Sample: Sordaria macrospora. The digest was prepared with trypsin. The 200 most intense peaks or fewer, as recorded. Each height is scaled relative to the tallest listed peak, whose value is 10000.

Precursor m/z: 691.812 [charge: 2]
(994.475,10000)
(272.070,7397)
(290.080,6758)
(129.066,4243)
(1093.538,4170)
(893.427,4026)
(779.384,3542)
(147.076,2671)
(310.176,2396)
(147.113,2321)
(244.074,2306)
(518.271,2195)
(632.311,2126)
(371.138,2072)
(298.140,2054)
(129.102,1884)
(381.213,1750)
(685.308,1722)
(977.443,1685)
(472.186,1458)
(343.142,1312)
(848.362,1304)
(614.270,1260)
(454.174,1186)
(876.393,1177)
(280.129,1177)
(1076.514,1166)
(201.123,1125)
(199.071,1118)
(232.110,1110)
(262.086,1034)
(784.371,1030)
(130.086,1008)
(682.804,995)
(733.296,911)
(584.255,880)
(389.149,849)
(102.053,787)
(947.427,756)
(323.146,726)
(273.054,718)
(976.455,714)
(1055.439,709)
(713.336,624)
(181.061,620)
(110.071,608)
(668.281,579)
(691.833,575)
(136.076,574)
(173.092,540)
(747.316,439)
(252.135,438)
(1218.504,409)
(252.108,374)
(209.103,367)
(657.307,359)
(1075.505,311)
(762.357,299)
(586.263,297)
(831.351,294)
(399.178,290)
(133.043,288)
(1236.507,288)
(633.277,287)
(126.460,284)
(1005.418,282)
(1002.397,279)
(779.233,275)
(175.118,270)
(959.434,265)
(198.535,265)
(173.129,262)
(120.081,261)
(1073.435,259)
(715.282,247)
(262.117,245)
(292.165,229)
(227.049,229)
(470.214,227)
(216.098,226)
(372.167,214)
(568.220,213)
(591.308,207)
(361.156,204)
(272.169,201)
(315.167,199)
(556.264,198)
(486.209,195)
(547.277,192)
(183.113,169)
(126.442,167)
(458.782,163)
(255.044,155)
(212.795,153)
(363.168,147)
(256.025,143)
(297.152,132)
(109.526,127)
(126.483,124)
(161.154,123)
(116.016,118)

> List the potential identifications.
EC(+57.02)VTNFNHAYK
Confidence: near certain

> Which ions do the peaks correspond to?
147.113	y1+
310.176	y2+
381.213	y3+
518.271	y4+
632.311	y5+
779.384	y6+
893.427	y7+
994.475	y8+
1093.538	y9+
547.277	y9++
290.080	b2+
389.149	b3+
1002.397	b8+
1073.435	b9+
1236.507	b10+
129.102	y1-H2O+
130.086	y1-NH3+
292.165	y2-H2O+
762.357	y6-NH3+
876.393	y7-NH3+
976.455	y8-H2O+
977.443	y8-NH3+
1076.514	y9-NH3+
272.070	b2-H2O+
371.138	b3-H2O+
472.186	b4-H2O+
733.296	b6-H2O+
1055.439	b9-H2O+
1218.504	b10-H2O+
102.053	a1+
262.086	a2+
361.156	a3+
682.804	prec-H2O++
173.129	int VT-CO
183.113	int VT-H2O
201.123	int VT
209.103	int HA
216.098	int TN
252.108	int NH
262.117	int NF
315.167	int VTN
323.146	int NHA
363.168	int TNF
372.167	int HAY
399.178	int FNH
470.214	int FNHA
486.209	int NHAY
110.071	immonium H
120.081	immonium F
133.043	immonium C(cam)
136.076	immonium Y

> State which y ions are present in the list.
y1, y2, y3, y4, y5, y6, y7, y8 and y9.

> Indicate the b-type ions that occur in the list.
b2, b3, b8, b9 and b10.

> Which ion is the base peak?
m/z 994.475 = y8+; the last 8 residues (TNFNHAYK), charge 1+.